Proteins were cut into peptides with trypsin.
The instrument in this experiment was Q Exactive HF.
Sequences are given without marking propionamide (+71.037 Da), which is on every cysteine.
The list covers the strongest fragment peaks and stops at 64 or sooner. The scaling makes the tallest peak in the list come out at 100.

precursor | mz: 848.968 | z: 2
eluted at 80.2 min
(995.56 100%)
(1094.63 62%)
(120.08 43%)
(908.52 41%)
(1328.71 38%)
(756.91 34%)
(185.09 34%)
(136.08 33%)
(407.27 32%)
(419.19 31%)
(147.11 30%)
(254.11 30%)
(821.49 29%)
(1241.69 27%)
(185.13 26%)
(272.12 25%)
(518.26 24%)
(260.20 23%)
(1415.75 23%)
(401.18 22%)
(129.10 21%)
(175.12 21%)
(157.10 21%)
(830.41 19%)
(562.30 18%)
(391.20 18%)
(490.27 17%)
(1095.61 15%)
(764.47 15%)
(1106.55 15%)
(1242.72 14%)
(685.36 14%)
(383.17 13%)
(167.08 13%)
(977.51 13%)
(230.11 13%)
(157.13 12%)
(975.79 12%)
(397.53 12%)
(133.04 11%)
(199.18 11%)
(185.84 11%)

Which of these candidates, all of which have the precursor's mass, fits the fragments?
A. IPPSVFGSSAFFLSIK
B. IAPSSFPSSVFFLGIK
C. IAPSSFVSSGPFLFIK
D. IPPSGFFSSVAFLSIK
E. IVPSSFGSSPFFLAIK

C, sequence IAPSSFVSSGPFLFIK.

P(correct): 99%
What each peak is: 147.11: y1, 260.20: y2, 407.27: y3, 764.47: y6, 821.49: y7, 908.52: y8, 995.56: y9, 1094.63: y10, 1241.69: y11, 1328.71: y12, 1415.75: y13, 756.91: y14^2, 185.13: b2, 129.10: y1-H2O, 157.13: a2, 157.10: internal PS-CO, 167.08: internal PS-H2O, 185.09: internal PS, 254.11: internal PSS-H2O, 272.12: internal PSS, 419.19: internal PSSF, 518.26: internal PSSFV, 120.08: imm F